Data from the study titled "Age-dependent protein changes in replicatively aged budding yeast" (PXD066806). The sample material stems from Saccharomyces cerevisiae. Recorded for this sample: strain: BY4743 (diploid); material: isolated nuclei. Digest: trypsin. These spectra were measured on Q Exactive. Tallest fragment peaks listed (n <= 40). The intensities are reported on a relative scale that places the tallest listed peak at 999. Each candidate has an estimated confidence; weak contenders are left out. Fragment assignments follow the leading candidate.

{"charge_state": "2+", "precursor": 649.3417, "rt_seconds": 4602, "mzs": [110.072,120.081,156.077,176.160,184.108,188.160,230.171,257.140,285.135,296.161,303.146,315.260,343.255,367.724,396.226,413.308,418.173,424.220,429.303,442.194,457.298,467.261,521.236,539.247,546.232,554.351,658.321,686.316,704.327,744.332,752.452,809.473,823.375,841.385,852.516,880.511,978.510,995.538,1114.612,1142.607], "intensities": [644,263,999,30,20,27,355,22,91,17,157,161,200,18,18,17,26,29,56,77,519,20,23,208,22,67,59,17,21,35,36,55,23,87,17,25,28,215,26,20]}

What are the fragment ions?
[(156.077, "y_1+ +H"), (303.146, "y_2+ +F"), (418.173, "y_3+ +D"), (546.232, "y_5+ +GA"), (744.332, "y_7+ +PT"), (841.385, "y_8+ +P"), (343.255, "b_1+ +(tmt)-I"), (457.298, "b_2+ +N"), (554.351, "b_3+ +P"), (752.452, "b_5+ +PT"), (809.473, "b_6+ +G"), (880.511, "b_7+ +A"), (995.538, "b_8+ +D"), (1142.607, "b_9+ +F"), (285.135, "y_2-H2O+"), (823.375, "y_8-H2O+"), (978.510, "b_8-NH3+"), (315.260, "a_1+"), (429.303, "a_2+"), (852.516, "a_7+"), (1114.612, "a_9+"), (296.161, "internal-PPT"), (424.220, "internal-PPTGA"), (442.194, "internal-PTGAD"), (539.247, "internal-PPTGAD"), (110.072, "imm. H"), (120.081, "imm. F"), (230.171, "intact tag")]

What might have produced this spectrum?
1) (tmt)-INPPTGADFH [99%]

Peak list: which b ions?
b1, b2, b3, b5, b6, b7, b8 and b9.

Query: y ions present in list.
y1, y2, y3, y5, y7 and y8.